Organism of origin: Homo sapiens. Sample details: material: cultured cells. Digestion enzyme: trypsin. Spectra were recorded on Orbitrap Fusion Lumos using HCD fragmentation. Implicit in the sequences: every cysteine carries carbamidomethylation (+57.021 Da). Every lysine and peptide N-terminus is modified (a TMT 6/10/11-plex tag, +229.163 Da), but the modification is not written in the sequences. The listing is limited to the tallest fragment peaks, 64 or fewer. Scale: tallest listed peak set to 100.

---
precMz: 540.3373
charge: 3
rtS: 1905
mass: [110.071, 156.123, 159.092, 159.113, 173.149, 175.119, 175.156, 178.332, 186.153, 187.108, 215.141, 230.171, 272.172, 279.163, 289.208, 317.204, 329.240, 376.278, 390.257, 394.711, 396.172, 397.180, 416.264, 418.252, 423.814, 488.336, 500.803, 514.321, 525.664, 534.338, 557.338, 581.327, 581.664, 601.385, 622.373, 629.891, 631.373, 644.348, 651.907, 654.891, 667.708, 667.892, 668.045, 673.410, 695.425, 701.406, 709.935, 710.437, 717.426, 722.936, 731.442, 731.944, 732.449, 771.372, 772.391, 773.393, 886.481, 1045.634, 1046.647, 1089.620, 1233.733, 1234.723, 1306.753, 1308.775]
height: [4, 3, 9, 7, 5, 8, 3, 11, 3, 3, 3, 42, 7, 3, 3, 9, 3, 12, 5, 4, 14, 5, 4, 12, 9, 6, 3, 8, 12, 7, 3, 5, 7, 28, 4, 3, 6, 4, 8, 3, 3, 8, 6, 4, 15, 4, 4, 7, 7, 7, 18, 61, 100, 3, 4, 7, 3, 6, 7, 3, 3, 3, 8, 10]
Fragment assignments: cleaved tag 230.171, a(1) 289.208, b(1) 317.204, y(1) 376.278, a(2) 390.257, b(2) 418.252, y(3)(2+) 423.814, y(4)(2+) 488.336, precursor-18(3+) 534.338, y(6)(2+) 601.385, b(7)(2+) 622.373, b(4) 644.348, y(7)(2+) 651.907, b(5) 773.393, b(6) 886.481
ID: STPEEIKK
P(correct): 0.99
Modifications: only the fixed ones | Molecular formula: C64[13C]12H130N13[15N]3O21 | Calculated mass: 1617.9910 Da | Precursor mass error: -0.6 ppm | Intensity explained: 27% | Cleavages seen: 6 of 7 | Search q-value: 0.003 | Source protein: Destrin (DSTN, P60981) | Taxon: Homo sapiens | Neutral mass: 1617.990 Da | Cleavage: one end was not made by the enzyme | Order not shown by the fragments: P3-E4